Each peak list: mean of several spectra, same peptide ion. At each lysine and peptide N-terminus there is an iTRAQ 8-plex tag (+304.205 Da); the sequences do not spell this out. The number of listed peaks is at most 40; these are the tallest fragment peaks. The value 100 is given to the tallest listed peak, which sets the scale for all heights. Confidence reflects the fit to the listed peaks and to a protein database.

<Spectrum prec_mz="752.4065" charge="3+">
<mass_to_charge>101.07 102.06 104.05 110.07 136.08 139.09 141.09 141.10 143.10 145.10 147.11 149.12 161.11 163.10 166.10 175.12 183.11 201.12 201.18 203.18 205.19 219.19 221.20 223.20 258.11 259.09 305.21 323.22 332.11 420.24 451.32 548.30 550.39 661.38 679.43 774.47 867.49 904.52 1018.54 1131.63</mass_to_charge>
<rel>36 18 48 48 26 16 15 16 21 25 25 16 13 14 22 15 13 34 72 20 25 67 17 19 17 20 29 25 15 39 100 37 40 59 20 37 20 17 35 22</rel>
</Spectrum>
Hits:
1. DQLLEN(deam)LQEGMEVK (prob. 99%)
Calculated monoisotopic mass: 2254.1976 Da | Stretches of unproven order: E5-N6, Q8-E9, G10-M11
What each peak is: {"y1 +K": 451.32, "y2 +V": 550.39, "y3 +E": 679.43, "y5 +GM": 867.49, "b1 +D": 420.24, "b2 +Q": 548.30, "b3 +L": 661.38, "b4 +L": 774.47, "b6 +EN(deam)": 1018.54, "b7 +L": 1131.63, "Q immonium": 101.07, "E immonium": 102.06, "M immonium": 104.05, "intact tag": 305.21}

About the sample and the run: Material from Escherichia coli was analysed. Fragmentation: HCD.